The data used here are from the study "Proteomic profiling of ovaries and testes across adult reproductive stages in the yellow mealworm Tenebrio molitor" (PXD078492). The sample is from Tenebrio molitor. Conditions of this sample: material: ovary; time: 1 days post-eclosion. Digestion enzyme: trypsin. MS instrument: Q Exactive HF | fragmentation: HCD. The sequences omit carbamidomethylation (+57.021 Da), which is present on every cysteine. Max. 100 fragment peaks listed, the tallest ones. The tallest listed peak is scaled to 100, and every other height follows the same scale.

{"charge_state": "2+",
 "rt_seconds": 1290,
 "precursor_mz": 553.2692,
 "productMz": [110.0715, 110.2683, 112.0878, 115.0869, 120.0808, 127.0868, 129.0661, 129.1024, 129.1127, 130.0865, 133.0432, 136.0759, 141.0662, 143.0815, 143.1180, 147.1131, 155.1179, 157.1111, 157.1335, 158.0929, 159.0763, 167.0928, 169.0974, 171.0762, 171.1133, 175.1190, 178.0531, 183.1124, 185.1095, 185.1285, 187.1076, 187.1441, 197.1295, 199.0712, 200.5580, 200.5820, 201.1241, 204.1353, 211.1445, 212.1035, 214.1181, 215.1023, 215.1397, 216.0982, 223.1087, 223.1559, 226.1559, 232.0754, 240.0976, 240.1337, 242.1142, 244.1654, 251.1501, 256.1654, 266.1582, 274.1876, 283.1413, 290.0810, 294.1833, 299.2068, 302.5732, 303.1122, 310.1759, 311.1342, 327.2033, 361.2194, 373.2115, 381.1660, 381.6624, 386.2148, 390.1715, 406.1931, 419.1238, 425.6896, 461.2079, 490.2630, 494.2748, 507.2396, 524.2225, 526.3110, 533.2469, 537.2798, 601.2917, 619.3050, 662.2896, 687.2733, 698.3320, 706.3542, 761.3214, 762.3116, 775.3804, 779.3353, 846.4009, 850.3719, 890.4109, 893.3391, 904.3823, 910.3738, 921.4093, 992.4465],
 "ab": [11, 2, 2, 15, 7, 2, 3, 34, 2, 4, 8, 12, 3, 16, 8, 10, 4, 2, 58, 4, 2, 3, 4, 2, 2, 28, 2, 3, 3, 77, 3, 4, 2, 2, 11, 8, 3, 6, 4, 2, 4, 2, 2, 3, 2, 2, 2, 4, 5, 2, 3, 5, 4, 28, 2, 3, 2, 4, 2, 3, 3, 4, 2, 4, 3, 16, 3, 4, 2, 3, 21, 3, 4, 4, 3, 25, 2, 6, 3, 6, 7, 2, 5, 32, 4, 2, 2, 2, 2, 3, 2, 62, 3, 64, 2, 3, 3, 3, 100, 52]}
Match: IAAACEESVR
Match confidence: very high
Lower-ranked matches: none close
Elemental formula: C44H76N14O17S; Calculated mass: 1104.5234 Da; Precursor error: +0.4 ppm; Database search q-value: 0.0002; Protein: Oxidoreductase YrbE (GEV33_010010, A0A8J6HFN3); Location: 360-369; Order not fixed by the main ion series: none
Annotated peaks: immonium R-NH3 (112.0878), internal AA-CO (115.0869), immonium R (129.1127), immonium C(cam) (133.0432), internal AA (143.0815), a2 (157.1335), y1-NH3 (158.0929), internal SV-H2O (169.0974), y1 (175.1190), b2 (185.1285), internal SV (187.1076), internal AAA (214.1181), internal AC (232.0754), b3 (256.1654), y2 (274.1876), internal CE (290.0810), a4 (299.2068), internal AAC (303.1122), b4 (327.2033), y3 (361.2194), y6-H2O++ (381.1660), y6-NH3++ (381.6624), y6++ (390.1715), internal CEE (419.1238), y7++ (425.6896), y8++ (461.2079), y4 (490.2630), y5-H2O (601.2917), y5 (619.3050), y6-H2O (761.3214), y6-NH3 (762.3116), y6 (779.3353), y7 (850.3719), y8-NH3 (904.3823), y8 (921.4093), y9 (992.4465)